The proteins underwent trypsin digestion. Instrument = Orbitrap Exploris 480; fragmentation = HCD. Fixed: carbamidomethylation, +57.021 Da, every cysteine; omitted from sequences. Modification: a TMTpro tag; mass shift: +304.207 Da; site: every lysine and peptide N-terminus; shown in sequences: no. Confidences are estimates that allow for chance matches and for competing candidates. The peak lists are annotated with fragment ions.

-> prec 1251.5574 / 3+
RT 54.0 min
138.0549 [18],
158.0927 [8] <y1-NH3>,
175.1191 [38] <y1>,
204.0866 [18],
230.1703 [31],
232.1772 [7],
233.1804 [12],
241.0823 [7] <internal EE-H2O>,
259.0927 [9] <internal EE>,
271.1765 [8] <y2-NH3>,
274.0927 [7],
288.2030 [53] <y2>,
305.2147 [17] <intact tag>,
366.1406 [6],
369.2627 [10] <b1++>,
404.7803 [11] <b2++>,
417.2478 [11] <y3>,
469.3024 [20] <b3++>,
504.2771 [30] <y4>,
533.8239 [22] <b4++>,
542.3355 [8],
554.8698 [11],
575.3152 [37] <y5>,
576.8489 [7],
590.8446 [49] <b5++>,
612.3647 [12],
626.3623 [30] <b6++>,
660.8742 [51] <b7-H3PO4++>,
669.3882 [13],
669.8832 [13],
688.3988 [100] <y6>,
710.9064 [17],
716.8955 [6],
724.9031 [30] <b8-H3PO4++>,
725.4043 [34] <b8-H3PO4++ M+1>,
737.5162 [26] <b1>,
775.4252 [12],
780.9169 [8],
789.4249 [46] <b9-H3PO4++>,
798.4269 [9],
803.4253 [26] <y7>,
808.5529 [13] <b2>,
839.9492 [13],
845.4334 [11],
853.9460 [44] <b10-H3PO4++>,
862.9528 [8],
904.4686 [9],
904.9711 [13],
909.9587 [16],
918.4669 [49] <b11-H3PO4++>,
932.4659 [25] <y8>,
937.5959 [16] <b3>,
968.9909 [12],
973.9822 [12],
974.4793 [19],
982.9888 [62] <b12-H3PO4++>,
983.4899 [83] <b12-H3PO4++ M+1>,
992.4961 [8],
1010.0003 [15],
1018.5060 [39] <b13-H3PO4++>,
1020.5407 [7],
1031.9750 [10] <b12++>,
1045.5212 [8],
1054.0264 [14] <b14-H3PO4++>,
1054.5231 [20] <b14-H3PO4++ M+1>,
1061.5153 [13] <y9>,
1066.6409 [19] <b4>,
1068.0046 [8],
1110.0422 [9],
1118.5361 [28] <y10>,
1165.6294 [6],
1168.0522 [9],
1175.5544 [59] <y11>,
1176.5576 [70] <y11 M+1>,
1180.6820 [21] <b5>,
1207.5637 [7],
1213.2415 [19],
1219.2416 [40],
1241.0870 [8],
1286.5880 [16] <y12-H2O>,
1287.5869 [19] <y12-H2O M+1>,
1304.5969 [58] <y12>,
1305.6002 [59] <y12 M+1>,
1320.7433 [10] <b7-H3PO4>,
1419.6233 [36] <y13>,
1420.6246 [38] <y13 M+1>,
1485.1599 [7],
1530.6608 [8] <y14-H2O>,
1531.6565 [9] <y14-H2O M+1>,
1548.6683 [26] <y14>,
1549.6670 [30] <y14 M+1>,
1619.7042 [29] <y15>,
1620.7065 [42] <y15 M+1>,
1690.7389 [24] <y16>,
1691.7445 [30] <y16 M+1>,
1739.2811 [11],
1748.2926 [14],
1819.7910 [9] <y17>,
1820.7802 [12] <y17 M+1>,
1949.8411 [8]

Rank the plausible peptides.
KAEENAS(ph)QEEEEAAEDEGGEEDLASELR
P(correct): 0.90

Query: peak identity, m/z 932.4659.
m/z 932.4659 is identified as y8, representing the last 8 residues (EDLASELR), charge 1+.